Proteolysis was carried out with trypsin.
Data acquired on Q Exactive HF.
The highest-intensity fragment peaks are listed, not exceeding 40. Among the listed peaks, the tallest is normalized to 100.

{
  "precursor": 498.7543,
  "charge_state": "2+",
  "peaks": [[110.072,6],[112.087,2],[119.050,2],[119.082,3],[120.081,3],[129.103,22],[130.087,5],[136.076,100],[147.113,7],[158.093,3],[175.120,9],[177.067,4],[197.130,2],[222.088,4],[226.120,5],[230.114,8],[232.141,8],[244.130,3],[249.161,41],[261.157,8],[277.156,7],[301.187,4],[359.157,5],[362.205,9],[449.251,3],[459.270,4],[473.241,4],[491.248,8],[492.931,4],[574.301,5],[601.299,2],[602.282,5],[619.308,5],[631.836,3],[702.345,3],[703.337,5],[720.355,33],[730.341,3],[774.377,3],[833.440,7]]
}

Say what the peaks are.
| m/z | ion |
|---|---|
| 147.11 | y1 |
| 261.16 | y2 |
| 362.21 | y3 |
| 491.25 | y4 |
| 619.31 | y5 |
| 720.36 | y6 |
| 833.44 | y7 |
| 277.16 | b2 |
| 129.10 | y1-H2O |
| 130.09 | y1-NH3 |
| 244.13 | y2-NH3 |
| 473.24 | y4-H2O |
| 601.30 | y5-H2O |
| 602.28 | y5-NH3 |
| 702.35 | y6-H2O |
| 249.16 | a2 |
| 230.11 | internal TQ |
| 359.16 | internal TQE |
| 136.08 | immonium Y |

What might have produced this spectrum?
YLTQETNK, 99%